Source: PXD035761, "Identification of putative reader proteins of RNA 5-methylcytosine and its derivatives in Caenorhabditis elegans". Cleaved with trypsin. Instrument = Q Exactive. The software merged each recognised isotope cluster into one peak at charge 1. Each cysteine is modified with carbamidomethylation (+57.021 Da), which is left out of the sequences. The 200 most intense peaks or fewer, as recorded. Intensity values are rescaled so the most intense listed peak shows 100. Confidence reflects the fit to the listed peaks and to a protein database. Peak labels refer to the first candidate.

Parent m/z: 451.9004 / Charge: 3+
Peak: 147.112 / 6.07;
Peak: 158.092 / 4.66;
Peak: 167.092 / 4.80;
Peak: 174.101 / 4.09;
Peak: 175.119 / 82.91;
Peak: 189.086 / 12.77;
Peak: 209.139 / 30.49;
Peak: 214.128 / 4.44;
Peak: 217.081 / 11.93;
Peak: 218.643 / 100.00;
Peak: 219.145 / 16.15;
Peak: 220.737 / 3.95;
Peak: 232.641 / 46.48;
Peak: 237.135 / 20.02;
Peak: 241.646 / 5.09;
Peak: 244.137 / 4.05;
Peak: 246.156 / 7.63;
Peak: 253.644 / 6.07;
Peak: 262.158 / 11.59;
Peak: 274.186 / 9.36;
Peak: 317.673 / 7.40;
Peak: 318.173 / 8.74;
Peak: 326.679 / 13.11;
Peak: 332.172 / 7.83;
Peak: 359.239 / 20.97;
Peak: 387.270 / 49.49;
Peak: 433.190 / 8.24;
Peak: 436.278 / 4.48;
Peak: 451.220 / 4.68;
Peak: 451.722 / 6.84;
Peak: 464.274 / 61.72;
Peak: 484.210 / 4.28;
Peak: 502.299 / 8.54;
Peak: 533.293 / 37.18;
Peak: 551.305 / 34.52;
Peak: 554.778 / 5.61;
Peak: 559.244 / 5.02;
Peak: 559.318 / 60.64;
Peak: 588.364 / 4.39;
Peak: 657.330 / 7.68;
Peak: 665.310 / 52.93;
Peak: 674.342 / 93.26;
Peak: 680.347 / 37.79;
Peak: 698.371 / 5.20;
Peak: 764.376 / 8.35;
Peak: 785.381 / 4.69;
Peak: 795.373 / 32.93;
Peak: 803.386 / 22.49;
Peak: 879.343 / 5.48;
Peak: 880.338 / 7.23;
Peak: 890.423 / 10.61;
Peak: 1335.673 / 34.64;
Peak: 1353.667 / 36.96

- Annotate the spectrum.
  175.119 = y(1), 274.186 = y(2), 387.270 = y(3), 502.299 = y(4), 559.318 = y(5), 674.342 = y(6), 803.386 = y(7), 890.423 = y(8), 214.128 = b(2), 464.274 = b(4), 232.641 = b(4)^2, 551.305 = b(5), 680.347 = b(6), 795.373 = b(7), 484.210 = b(9)^2, 158.092 = y(1)-NH3, 785.381 = y(7)-H2O, 533.293 = b(5)-H2O, 436.278 = a(4), 189.086 = SE-CO internal, 217.081 = SE internal

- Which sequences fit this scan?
  1) GRLHSEN[Deamidated]GDLVR - 99%

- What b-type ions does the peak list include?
  b2, b4, b5, b6, b7 and b9.

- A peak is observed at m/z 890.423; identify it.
  The signal at m/z 890.423 corresponds to y(8), namely the last 8 residues (SENGDLVR), charge 1+.

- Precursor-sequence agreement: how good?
  Theoretical m/z = 451.9005, thus error = -0.2 ppm.

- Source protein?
  Myosin-4 (unc-54, P02566), residues 1287 to 1298.